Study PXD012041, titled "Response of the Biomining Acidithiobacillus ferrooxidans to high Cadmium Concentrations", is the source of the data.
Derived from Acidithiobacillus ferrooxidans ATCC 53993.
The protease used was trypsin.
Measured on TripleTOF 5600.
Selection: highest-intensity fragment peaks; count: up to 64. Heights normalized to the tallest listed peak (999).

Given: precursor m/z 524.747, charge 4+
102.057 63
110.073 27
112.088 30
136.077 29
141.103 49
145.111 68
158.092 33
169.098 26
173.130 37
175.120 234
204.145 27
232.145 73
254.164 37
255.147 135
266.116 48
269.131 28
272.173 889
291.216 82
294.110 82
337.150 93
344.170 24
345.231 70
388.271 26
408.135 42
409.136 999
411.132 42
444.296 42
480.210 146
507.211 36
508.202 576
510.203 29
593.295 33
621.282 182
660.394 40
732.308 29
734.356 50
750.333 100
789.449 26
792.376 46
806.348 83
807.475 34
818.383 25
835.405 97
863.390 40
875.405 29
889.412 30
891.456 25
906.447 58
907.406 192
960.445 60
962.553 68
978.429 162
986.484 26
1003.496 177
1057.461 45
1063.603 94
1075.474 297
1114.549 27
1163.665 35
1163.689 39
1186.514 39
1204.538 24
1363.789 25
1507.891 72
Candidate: (itraq4)-C(mmts)DVIEPATGQGYERDPR (prob. 99%)
Elemental formula: C84[13C]3H138N25[15N]O30S2
Theoretical neutral mass: 2094.9585 Da
Share of listed intensity explained: 62%
Cleavages seen: 9 of 16
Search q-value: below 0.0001
Protein match: Glutamine synthetase (glnA, P07804)
Observed mass: 2094.959 Da
Order not fixed by the main ion series: P6-Q10, Y12-D15
Assignments:
- 102.057: imm E
- 112.088: imm R-NH3
- 136.077: imm Y
- 141.103: int(PA-CO)
- 145.111: tag ion
- 158.092: y1-NH3+
- 169.098: int(PA)
- 175.120: y1+
- 254.164: y2-H2O+
- 255.147: y2-NH3+
- 266.116: a1+
- 272.173: y2+
- 294.110: b1+
- 409.136: b2+
- 480.210: a3+
- 508.202: b3+
- 593.295: a4+
- 621.282: b4+
- 732.308: b5-H2O+
- 750.333: b5+
- 818.383: y6-NH3+
- 835.405: y6+
- 875.405: y7-NH3+
- 1186.514: b10-H2O+
- 1204.538: b10+